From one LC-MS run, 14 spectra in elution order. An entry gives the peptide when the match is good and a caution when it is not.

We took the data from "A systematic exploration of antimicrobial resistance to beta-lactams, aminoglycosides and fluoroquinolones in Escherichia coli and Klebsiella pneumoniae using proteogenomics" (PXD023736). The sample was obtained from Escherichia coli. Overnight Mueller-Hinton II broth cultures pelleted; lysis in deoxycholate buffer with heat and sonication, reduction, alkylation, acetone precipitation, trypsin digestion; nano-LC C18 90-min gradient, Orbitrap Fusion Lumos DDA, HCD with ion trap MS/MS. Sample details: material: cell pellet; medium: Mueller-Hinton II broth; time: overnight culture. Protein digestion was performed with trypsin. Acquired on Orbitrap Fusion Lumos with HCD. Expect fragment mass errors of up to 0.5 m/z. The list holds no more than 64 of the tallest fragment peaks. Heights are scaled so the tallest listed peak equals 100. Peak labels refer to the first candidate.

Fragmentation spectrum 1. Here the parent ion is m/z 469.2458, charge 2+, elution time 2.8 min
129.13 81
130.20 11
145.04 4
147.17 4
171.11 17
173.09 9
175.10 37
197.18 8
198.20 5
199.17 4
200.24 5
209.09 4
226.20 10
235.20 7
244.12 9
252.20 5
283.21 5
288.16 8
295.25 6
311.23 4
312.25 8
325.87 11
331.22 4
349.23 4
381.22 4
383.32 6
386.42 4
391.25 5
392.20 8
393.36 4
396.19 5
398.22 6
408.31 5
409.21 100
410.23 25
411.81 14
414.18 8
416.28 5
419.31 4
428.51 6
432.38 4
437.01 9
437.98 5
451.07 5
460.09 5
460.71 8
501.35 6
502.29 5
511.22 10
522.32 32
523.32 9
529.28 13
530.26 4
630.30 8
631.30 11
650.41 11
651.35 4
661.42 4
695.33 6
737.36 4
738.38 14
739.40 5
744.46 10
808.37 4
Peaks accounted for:
175.10,y1
312.25,y2
409.21,y3
522.32,y4
650.41,y5
325.87,y5(2+)
411.81,y7(2+)
173.09,b2
288.16,b3
416.28,b4
529.28,b5
295.25,y2-NH3
391.25,y3-H2O
392.20,y3-NH3
398.22,b4-H2O
511.22,b5-H2O
145.04,a2
410.23,y3+i
523.32,y4+i
530.26,b5+i
651.35,y5+i
First choice: DGDKLPHR, probability 0.99
Elemental formula: C39H64N14O13
Bonds covered: 7 of 7
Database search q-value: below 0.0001
Protein: UPF0098 protein YbhB (ybhB, P12994)

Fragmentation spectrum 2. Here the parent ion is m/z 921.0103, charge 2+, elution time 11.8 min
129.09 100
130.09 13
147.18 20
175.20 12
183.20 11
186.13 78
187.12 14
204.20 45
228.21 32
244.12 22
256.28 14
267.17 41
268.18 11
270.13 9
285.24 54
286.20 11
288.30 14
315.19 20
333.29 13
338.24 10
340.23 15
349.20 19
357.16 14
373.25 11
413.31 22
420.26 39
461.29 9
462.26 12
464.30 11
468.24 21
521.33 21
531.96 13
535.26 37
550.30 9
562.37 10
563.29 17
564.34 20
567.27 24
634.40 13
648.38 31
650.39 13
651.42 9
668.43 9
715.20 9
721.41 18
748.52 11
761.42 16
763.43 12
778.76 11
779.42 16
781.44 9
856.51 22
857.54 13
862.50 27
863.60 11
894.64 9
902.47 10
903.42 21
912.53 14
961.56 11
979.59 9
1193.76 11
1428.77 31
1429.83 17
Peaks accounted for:
147.18,y1
204.20,y2
333.29,y3
420.26,y4
535.26,y5
648.38,y6
761.42,y7
862.50,y8
961.56,y9
1428.77,y13
715.20,y13(2+)
186.13,b2
285.24,b3
413.31,b4
979.59,b9
1193.76,b11
129.09,y1-H2O
315.19,y3-H2O
267.17,b3-H2O
863.60,y8+i
1429.83,y13+i
First choice: GKVKPNQQVTIIDSEGK, probability 0.99
Elemental formula: C79H137N23O27
Bonds covered: 12 of 16
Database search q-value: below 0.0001
Protein: Large ribosomal subunit assembly factor BipA (bipA, P0A3B3)

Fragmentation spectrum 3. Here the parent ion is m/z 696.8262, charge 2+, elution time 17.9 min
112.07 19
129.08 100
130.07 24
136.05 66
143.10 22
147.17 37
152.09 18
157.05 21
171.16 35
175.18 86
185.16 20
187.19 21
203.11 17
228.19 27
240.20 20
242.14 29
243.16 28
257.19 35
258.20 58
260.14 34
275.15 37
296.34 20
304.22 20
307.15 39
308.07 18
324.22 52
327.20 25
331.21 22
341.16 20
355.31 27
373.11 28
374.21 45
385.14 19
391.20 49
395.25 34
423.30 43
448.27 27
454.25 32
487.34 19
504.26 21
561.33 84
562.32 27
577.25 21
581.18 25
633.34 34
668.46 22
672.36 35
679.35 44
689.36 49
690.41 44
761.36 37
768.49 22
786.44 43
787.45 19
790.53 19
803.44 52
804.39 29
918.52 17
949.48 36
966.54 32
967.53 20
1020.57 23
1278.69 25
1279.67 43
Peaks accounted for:
147.17,y1
504.26,y5
296.34,y6(2+)
690.41,y7
803.44,y8
1020.57,y10
373.11,b3
129.08,y1-H2O
187.19,y2-NH3
487.34,y5-NH3
355.31,b3-H2O
804.39,y8+i
First choice: ENEGC[+57.0215]IVSVNSGK, probability 0.85; alternatively none of these, probability 0.15
Elemental formula: C55H93N17O23S
Bonds covered: 6 of 12
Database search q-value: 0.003

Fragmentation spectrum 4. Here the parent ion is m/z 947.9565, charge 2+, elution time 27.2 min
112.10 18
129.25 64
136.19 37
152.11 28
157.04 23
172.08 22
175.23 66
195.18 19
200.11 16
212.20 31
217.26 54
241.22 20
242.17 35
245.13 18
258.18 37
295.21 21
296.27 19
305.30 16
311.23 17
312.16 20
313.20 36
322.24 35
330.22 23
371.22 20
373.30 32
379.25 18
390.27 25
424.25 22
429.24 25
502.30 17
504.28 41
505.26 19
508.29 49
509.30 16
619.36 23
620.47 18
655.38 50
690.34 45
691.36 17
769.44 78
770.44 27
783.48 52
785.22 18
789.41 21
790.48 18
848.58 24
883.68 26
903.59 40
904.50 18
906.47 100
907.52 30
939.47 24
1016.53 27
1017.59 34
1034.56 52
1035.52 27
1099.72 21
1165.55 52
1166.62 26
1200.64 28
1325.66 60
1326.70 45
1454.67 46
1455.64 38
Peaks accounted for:
175.23,y1
322.24,y2
508.29,y4
655.38,y5
769.44,y6
906.47,y7
1034.56,y8
1165.55,y9
1325.66,y10
1454.67,y11
848.58,y13(2+)
200.11,b2
313.20,b3
305.30,y2-NH3
1016.53,y8-H2O
295.21,b3-H2O
424.25,b4-NH3
172.08,a2
509.30,y4+i
770.44,y6+i
907.52,y7+i
1035.52,y8+i
1166.62,y9+i
1326.70,y10+i
1455.64,y11+i
First choice: KALQEC[+57.0215]MQHNFSVFR, probability 0.99
Elemental formula: C82H127N25O23S2
Bonds covered: 12 of 14
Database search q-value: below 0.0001
Protein: Succinate dehydrogenase flavoprotein subunit (sdhA, P0AC43)

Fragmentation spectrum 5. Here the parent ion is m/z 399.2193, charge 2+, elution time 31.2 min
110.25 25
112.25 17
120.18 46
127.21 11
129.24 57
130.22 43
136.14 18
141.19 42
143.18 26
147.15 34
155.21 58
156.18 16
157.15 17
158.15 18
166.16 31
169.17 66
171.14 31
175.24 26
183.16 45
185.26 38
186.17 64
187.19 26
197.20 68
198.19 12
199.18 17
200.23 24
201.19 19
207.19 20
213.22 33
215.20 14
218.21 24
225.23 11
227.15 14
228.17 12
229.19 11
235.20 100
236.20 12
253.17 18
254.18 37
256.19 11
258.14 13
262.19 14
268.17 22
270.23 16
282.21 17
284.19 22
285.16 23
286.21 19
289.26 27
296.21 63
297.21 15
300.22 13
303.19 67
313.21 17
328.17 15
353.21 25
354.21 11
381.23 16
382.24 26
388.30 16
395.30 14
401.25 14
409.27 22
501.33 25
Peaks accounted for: none
First choice: none found

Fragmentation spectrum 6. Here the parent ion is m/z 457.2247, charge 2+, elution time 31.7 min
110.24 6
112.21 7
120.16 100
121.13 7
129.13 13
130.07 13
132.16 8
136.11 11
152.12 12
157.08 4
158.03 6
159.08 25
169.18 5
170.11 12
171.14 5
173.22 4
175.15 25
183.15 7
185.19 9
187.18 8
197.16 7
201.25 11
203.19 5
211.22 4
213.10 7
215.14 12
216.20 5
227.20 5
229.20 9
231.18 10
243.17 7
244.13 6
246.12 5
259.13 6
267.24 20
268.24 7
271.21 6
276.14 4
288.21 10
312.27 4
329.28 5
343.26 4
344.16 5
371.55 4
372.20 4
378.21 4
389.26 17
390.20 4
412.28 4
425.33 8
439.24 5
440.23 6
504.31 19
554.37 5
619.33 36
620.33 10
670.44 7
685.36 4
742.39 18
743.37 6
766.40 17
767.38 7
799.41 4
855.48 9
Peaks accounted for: none
First choice: unknown

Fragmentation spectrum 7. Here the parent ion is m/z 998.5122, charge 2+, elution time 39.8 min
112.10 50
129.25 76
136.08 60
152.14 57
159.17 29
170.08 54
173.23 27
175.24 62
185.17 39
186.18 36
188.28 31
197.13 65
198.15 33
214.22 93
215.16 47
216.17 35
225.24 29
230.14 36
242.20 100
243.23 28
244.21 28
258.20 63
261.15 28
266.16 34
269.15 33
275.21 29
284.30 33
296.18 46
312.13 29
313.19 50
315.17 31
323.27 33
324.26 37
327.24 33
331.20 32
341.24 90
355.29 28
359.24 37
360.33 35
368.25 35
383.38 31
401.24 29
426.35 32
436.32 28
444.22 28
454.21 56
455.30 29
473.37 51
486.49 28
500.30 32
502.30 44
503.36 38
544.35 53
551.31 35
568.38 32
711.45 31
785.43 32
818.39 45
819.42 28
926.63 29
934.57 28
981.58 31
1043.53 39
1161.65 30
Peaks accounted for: none
First choice: no reliable match

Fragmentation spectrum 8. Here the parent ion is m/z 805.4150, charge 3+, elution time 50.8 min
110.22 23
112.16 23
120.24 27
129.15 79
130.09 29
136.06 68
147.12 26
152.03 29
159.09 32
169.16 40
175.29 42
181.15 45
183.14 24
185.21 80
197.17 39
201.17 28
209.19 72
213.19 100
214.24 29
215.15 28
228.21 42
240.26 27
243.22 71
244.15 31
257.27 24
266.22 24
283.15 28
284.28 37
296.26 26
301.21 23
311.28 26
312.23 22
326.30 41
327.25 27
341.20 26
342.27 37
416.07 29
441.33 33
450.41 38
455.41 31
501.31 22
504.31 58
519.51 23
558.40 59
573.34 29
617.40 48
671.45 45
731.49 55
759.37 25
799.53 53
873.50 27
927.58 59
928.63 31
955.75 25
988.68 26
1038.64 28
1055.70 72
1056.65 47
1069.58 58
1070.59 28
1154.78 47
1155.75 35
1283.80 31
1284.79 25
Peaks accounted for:
147.12,y1
284.28,y2
573.34,y5
759.37,y6
873.50,y7
1069.58,y9
209.19,b2
504.31,b5
617.40,b6
731.49,b7
416.07,b8(2+)
988.68,b10
129.15,y1-H2O
266.22,y2-H2O
181.15,a2
799.53,parent-H2O(3+)
110.22,immonium H
159.09,immonium W
1070.59,y9+i
First choice: HAPVVLNVSALEDPVNWSAMHK, probability 0.99
Elemental formula: C108H168N30O31S
Bonds covered: 12 of 21
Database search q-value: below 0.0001
Protein: Septum site-determining protein MinC (minC, Q8XDN0)

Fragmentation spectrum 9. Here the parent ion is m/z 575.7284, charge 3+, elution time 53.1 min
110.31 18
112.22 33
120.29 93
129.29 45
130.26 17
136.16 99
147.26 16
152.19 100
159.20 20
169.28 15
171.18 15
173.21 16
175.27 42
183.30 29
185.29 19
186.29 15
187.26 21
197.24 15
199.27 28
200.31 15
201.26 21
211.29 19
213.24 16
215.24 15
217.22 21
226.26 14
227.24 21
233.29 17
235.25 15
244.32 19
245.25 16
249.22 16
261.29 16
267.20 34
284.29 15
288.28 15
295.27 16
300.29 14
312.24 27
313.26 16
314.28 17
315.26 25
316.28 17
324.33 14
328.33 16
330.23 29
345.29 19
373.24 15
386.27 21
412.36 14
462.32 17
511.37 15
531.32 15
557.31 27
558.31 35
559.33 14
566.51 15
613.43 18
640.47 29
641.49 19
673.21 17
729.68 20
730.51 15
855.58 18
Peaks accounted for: none
First choice: unassigned

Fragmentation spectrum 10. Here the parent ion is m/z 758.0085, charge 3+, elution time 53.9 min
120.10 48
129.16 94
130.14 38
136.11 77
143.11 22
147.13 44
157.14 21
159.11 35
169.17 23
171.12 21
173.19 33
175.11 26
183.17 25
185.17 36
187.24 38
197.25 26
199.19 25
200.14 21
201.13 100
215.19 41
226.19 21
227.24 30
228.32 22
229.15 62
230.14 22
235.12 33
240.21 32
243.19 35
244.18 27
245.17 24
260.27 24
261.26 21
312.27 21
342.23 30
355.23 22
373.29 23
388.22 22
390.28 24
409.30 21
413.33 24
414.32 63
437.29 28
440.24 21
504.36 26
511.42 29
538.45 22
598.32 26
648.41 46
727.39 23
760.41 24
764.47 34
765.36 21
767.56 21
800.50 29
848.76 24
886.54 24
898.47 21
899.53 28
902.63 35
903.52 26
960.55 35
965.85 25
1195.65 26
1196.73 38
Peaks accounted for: none
First choice: unidentified

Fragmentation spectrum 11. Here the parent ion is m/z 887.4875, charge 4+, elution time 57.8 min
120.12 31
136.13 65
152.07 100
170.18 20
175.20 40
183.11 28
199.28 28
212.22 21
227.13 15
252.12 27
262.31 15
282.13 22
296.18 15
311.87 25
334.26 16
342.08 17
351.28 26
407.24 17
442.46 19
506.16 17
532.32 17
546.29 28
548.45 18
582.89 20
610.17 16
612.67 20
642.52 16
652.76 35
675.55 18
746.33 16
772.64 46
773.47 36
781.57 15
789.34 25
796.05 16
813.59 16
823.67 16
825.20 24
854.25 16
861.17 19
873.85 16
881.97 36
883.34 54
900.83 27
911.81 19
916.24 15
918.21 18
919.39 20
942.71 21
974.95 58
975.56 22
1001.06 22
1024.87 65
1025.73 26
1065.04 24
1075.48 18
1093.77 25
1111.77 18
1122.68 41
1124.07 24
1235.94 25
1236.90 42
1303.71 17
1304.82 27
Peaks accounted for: none
First choice: no confident match

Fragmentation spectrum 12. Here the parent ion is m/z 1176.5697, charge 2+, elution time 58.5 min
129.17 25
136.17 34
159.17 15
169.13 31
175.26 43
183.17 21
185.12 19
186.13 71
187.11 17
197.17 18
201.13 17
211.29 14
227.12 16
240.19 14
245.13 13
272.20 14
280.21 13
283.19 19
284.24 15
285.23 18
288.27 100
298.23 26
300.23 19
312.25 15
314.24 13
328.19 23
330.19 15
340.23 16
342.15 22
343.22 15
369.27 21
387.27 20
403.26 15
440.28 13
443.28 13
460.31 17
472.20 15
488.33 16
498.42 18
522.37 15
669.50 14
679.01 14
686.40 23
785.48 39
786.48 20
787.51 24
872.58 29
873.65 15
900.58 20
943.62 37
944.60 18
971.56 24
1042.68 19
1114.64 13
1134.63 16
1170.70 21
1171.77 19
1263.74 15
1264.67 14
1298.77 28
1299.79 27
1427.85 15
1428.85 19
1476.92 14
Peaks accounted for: none
First choice: unidentified

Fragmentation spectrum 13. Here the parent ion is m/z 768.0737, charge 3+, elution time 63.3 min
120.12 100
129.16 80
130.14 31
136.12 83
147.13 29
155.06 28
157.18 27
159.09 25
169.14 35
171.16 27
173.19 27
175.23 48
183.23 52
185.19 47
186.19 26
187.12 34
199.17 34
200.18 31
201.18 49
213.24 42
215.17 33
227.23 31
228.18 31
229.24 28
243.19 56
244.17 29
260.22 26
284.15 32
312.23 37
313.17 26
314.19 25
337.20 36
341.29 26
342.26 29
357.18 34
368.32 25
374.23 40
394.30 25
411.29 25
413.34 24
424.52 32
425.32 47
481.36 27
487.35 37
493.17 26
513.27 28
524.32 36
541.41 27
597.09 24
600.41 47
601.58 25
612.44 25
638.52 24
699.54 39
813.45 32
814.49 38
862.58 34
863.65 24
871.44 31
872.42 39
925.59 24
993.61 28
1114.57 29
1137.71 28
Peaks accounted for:
147.13,y1
260.22,y2
374.23,y3
487.35,y4
600.41,y5
699.54,y6
862.58,y7
993.61,y8
243.19,b3
342.26,b4
129.16,y1-H2O
215.17,a3
1114.57,y20-NH3(2+) or y20-H2O(2+)
136.12,immonium Y
601.58,y5+i
863.65,y7+i
First choice: GGQVTYHGPGQQVMYVLLNLK, probability 0.98
Elemental formula: C104H164N28O29S
Bonds covered: 10 of 20
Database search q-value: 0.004
Protein: Octanoyltransferase (lipB, P60721)

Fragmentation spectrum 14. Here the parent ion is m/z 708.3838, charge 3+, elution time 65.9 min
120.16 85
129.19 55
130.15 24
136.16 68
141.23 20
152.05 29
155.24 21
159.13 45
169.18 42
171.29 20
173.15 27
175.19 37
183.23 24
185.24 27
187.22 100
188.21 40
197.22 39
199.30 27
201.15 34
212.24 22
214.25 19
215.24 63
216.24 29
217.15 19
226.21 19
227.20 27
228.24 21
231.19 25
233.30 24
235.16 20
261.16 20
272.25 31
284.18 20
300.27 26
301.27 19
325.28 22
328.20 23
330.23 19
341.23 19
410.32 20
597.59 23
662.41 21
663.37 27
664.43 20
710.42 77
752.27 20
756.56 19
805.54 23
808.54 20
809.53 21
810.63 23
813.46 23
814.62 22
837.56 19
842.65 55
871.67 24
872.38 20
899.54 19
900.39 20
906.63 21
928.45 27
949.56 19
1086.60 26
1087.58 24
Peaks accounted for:
175.19,y1
152.05,y2(2+)
899.54,y7
808.54,y13(2+)
272.25,b3
949.56,b9
129.19,a2
First choice: GVDVHALKEQM[+15.9949]LELLQQR, probability 0.85; alternatively none of these, probability 0.15
Elemental formula: C91H155N27O29S
Bonds covered: 6 of 17
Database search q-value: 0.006
Protein: Quinone-dependent D-lactate dehydrogenase (dld, P06149)